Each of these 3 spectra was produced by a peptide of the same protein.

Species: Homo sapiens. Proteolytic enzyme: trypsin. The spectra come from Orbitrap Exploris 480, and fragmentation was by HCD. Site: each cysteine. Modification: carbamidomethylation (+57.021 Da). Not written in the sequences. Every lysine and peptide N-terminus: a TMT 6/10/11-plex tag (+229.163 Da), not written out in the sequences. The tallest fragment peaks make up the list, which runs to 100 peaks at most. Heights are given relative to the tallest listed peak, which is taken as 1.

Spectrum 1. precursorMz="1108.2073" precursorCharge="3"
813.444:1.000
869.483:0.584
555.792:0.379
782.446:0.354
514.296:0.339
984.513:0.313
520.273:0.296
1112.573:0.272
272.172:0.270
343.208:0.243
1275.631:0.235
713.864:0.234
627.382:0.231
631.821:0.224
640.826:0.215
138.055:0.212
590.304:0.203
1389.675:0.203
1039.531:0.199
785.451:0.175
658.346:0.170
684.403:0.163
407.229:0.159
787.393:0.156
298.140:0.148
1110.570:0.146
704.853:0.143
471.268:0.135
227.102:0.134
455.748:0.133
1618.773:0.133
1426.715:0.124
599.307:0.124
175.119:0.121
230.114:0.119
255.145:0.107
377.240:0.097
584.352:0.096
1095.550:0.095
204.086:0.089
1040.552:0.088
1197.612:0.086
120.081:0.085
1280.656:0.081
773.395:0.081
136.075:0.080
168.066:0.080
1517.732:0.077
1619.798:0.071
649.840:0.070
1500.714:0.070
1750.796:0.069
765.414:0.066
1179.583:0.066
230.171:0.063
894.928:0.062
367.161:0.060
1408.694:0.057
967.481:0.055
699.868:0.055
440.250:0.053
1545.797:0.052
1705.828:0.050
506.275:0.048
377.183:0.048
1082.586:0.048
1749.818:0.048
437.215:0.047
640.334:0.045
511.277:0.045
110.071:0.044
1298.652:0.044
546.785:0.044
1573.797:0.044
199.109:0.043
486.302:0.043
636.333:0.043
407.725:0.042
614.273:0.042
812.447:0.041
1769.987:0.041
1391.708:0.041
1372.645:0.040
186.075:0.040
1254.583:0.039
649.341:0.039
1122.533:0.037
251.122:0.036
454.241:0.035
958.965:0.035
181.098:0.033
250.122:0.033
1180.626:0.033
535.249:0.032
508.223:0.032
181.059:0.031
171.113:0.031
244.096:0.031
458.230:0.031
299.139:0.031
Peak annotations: [(175.119, "y1 +R"), (272.172, "y2 +P"), (343.208, "y3 +A"), (471.268, "y4 +Q"), (584.352, "y5 +L"), (782.446, "y7 +PT"), (869.483, "y8 +S"), (984.513, "y9 +D"), (1112.573, "y10 +Q"), (1275.631, "y11 +Y"), (1389.675, "y12 +N"), (1517.732, "y13 +Q"), (1618.773, "y14 +T"), (1749.818, "y15 +M"), (377.240, "b1 +F"), (514.296, "b2 +H"), (627.382, "b3 +L"), (684.403, "b4 +G"), (813.444, "b5 +E"), (407.229, "b5²⁺"), (455.748, "b6²⁺ +P"), (1039.531, "b7 +E"), (520.273, "b7²⁺"), (1110.570, "b8 +A"), (555.792, "b8²⁺"), (1197.612, "b9 +S"), (599.307, "b9²⁺"), (1298.652, "b10 +T"), (649.840, "b10²⁺"), (1426.715, "b11 +Q"), (713.864, "b11²⁺"), (1573.797, "b12 +F"), (787.393, "b12²⁺"), (967.481, "b15²⁺ +MTQ"), (255.145, "y2-NH3"), (454.241, "y4-NH3"), (765.414, "y7-NH3"), (1095.550, "y10-NH3"), (1372.645, "y12-NH3"), (1500.714, "y13-NH3"), (546.785, "b8-H2O²⁺"), (1179.583, "b9-H2O"), (590.304, "b9-H2O²⁺"), (1280.656, "b10-H2O"), (640.826, "b10-H2O²⁺"), (1408.694, "b11-H2O"), (704.853, "b11-H2O²⁺"), (894.928, "b14-NH3²⁺"), (958.965, "b15-NH3²⁺"), (486.302, "a2"), (785.451, "a5"), (1082.586, "a8"), (1545.797, "a12"), (171.113, "internal LG"), (181.098, "internal PT-H2O"), (199.109, "internal PT"), (227.102, "internal EP"), (230.114, "internal TQ"), (298.140, "internal PEA"), (377.183, "internal TQF"), (437.215, "internal HLGE"), (440.250, "internal PTLQ"), (508.223, "internal TQFM"), (614.273, "internal PEASTQ"), (110.071, "Imm-H"), (120.081, "Imm-F"), (136.075, "Imm-Y"), (230.171, "intact tag")]
Match: FHLGEPEASTQFMTQNYQDSPTLQAPR (confidence 99%)

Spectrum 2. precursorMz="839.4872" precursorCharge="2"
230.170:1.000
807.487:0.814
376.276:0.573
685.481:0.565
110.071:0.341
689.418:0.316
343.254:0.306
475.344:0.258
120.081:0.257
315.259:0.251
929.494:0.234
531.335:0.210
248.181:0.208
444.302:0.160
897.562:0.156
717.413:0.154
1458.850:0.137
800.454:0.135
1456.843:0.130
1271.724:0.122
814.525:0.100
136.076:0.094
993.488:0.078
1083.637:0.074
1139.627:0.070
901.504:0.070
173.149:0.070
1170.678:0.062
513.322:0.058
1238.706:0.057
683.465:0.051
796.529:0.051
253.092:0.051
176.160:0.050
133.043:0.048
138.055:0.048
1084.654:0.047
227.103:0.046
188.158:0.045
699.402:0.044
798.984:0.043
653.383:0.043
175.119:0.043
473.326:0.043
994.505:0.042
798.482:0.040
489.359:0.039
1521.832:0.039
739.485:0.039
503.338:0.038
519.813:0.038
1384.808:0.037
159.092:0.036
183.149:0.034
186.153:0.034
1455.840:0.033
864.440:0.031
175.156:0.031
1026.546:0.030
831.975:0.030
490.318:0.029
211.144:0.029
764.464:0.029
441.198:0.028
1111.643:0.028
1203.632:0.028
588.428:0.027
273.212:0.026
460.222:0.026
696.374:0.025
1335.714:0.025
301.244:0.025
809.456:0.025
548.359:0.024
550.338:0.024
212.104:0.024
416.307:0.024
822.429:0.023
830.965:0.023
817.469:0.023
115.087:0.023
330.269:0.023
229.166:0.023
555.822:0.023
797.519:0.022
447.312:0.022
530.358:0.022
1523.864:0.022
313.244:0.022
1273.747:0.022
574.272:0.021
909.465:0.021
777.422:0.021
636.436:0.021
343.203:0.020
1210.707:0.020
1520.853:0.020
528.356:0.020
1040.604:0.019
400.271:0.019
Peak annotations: [(376.276, "y1 +K"), (475.344, "y2 +V"), (588.428, "y3 +I"), (685.481, "y4 +P"), (814.525, "y5 +E"), (1335.714, "y9"), (343.254, "b1 +I"), (444.302, "b2 +T"), (531.335, "b3 +S"), (717.413, "b4 +W"), (864.440, "b5 +M(ox)"), (993.488, "b6 +E"), (1203.632, "b8 +PI"), (897.562, "y6-CH4SO"), (1083.637, "y7-CH4SO"), (1170.678, "y8-CH4SO"), (1271.724, "y9-CH4SO"), (513.322, "b3-H2O"), (699.402, "b4-H2O"), (800.454, "b5-CH4SO"), (929.494, "b6-CH4SO"), (1026.546, "b7-CH4SO"), (1139.627, "b8-CH4SO"), (315.259, "a1"), (416.307, "a2"), (503.338, "a3"), (689.418, "a4"), (807.487, "precursor-CH4SO²⁺"), (830.965, "precursor-NH3²⁺"), (159.092, "Imm-W"), (230.170, "intact tag")]
Match: ITSWM(ox)EPIVK (confidence 99%)

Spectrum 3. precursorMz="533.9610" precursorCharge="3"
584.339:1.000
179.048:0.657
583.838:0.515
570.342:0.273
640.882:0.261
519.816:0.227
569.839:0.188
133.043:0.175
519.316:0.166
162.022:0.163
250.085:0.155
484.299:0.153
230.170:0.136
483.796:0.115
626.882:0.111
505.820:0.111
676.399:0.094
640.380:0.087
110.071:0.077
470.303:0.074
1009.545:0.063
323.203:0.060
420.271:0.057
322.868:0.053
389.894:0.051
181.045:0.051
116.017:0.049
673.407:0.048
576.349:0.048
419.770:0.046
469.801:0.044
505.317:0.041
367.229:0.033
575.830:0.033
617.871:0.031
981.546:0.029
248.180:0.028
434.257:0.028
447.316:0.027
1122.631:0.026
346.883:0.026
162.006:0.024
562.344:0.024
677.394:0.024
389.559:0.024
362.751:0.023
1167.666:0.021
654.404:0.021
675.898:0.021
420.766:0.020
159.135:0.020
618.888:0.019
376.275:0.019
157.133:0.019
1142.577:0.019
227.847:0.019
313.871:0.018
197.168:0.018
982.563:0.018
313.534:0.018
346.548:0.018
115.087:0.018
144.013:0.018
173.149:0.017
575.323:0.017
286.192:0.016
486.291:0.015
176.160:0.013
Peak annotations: [(179.048, "y1 +C"), (250.085, "y2 +A"), (367.229, "b1 +H"), (362.751, "b2²⁺ +K"), (419.770, "b3²⁺ +N"), (483.796, "b4²⁺ +Q"), (519.316, "b5²⁺ +A"), (583.838, "b6²⁺ +E"), (640.380, "b7²⁺ +I"), (675.898, "b8²⁺ +A"), (575.323, "b6-NH3²⁺"), (110.071, "Imm-H"), (133.043, "Imm-C(cam)"), (230.170, "intact tag")]
Match: HKNQAEIAAC (confidence 99%)

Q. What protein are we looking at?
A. Phosphatidylethanolamine-binding protein 4 (PEBP4, Q96S96).

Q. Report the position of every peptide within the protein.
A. ITSWMEPIVK (71-80), FHLGEPEASTQFMTQNYQDSPTLQAPR (184-210), HKNQAEIAAC (218-227).

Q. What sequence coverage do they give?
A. They cover 21% of the protein, 47 of its 227 residues.